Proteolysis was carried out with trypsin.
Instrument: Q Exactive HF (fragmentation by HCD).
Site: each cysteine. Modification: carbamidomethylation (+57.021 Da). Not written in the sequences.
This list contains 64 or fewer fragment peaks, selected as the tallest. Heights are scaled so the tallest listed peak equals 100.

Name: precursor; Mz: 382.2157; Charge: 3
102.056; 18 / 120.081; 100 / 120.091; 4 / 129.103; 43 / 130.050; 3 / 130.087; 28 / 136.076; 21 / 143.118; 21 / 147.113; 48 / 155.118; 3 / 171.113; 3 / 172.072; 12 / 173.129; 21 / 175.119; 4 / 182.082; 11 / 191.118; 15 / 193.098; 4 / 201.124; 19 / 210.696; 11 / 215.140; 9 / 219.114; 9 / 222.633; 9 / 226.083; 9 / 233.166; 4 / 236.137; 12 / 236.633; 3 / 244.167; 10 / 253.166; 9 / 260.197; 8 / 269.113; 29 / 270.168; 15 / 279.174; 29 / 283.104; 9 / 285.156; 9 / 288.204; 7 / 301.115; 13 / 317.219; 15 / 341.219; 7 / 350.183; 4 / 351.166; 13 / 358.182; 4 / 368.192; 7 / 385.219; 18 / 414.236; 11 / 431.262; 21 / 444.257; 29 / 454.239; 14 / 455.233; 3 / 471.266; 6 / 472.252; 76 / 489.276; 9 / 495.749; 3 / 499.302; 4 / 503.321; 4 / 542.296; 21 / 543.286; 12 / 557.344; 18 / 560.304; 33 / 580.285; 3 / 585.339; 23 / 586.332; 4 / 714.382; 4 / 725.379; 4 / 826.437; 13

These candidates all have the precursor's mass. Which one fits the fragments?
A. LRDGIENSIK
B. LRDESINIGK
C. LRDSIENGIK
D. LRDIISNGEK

C
The b and y ions that match come to 3 for A, 5 for B, 10 for C and 2 for D.

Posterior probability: 99%
Peaks accounted for:
- y1, 147.11
- y2, 260.20
- y3, 317.22
- y4, 431.26
- y5, 560.30
- b3, 385.22
- b4, 472.25
- b4²⁺, 236.63
- b5, 585.34
- b6, 714.38
- y1-H2O, 129.10
- y1-NH3, 130.09
- y4-NH3, 414.24
- y5-H2O, 542.30
- b2-NH3, 253.17
- b3-NH3, 368.19
- b4-H2O, 454.24
- a4, 444.26
- a5, 557.34
- int(ENG-H2O), 283.10
- int(NGI), 285.16
- int(ENG), 301.12
- imm E, 102.06